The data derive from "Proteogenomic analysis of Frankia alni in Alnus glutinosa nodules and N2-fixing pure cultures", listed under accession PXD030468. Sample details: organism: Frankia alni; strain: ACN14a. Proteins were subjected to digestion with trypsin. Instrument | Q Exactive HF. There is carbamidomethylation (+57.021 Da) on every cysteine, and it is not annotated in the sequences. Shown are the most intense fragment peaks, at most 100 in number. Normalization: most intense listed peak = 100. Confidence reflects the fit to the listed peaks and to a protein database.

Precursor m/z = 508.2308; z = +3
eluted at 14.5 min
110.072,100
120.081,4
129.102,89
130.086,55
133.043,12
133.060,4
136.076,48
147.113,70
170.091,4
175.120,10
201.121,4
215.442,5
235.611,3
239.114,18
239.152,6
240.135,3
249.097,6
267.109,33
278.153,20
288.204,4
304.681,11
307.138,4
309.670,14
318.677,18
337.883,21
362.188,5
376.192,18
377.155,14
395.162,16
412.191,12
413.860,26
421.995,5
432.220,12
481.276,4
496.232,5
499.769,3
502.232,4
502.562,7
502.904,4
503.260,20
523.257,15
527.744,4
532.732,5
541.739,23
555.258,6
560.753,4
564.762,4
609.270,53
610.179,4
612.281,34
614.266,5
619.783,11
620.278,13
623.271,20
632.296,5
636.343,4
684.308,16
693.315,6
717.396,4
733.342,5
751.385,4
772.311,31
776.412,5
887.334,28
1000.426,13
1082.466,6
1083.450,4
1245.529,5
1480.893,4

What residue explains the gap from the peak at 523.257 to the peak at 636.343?
That is a gap of 113.086, so it matches leucine or isoleucine (L/I) (residue mass 113.084).

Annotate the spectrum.
110.072 = immonium H | 129.102 = y1-H2O | 147.113 = y1 | 130.086 = y1-NH3 | 136.076 = immonium Y | 612.281 = y6 | 267.109 = b2 | 772.311 = y7 | 887.334 = y8 | 541.739 = b10 2+ | 278.153 = y2 | 623.271 = b11 2+ | 376.192 = b6 2+ | 239.114 = a2 | 318.677 = b5 2+ | 395.162 = b3 | 684.308 = y12-H2O 2+ | 523.257 = b4 | 377.155 = b3-H2O | 309.670 = b5-H2O 2+ | 1000.426 = y9 | 620.278 = y11-NH3 2+ | 133.043 = immonium C(cam) | 619.783 = y11-H2O 2+ | 502.562 = prec-NH3 3+ | 1082.466 = b10 | 555.258 = y5 | 249.097 = b2-H2O | 693.315 = y12 2+ | 614.266 = b11-H2O 2+ | 1245.529 = b11 | 532.732 = b10-H2O 2+ | 564.762 = y10 2+ | 751.385 = b6 | 636.343 = b5 | 502.232 = prec-H2O 3+

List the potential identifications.
HEQKLDCGGGYMK [99%]

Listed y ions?
y1, y2, y5, y6, y7, y8, y9, y10 and y12.

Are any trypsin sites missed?
Yes, 1; the enzyme did not cut after K4.

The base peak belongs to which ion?
The m/z 110.072 peak is immonium H, meaning the immonium ion of histidine.

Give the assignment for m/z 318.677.
The peak at m/z 318.677 is assigned to b5 2+, which represents the first 5 residues (HEQKL), charge 2+.